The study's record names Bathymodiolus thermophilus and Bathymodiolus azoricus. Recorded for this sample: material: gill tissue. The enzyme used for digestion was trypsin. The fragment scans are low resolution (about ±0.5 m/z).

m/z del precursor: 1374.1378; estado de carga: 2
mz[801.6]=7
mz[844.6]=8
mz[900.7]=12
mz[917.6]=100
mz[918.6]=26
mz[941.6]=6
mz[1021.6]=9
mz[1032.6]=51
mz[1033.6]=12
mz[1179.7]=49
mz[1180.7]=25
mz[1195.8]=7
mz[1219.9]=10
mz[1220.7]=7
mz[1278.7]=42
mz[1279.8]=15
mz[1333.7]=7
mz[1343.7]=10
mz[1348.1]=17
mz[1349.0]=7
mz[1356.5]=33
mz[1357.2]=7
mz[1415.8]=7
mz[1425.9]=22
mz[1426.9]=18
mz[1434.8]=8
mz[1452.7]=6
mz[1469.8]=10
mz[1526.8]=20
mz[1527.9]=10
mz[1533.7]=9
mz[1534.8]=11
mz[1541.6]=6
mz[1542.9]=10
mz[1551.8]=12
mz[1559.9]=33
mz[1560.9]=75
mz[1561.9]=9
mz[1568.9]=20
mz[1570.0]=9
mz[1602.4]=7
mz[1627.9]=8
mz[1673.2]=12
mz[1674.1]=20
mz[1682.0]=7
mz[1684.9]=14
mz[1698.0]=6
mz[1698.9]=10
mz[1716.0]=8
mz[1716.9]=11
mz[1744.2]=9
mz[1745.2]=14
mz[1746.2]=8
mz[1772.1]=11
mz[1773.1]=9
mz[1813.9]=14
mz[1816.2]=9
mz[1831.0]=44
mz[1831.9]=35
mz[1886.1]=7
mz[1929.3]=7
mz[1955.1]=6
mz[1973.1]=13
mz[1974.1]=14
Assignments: y9 = 917.6, y10 +D = 1032.6, y11 +F = 1179.7, y12 +V = 1278.7, y13 +F = 1425.9, y14 +T = 1526.8, y15 +T = 1627.9, y16 +G = 1684.9, y17 +S = 1772.1, y18 +N = 1886.1, y19 +S = 1973.1, b14 = 1469.8, b15 +V = 1568.9, b16 +F = 1716.0, b17 +D = 1831.0, y19-H2O = 1955.1, b14-NH3 = 1452.7, b15-NH3 = 1551.8, b16-H2O = 1698.0, b16-NH3 = 1698.9, b17-NH3 = 1813.9, y9 isotope = 918.6, y10 isotope = 1033.6, y11 isotope = 1180.7, y12 isotope = 1279.8, y13 isotope = 1426.9, y14 isotope = 1527.9, b15 isotope = 1570.0, y17 isotope = 1773.1, b17 isotope = 1831.9, y19 isotope = 1974.1
Call: SELANMESNSGTTFVFDPSSLDIGTK, good
Modified residues: none
Molecular formula: C117H183N29O45S
Share of listed intensity explained: 61%
Bonds covered: 11 of 25
Stretches of unproven order: S1-E7, P18-K26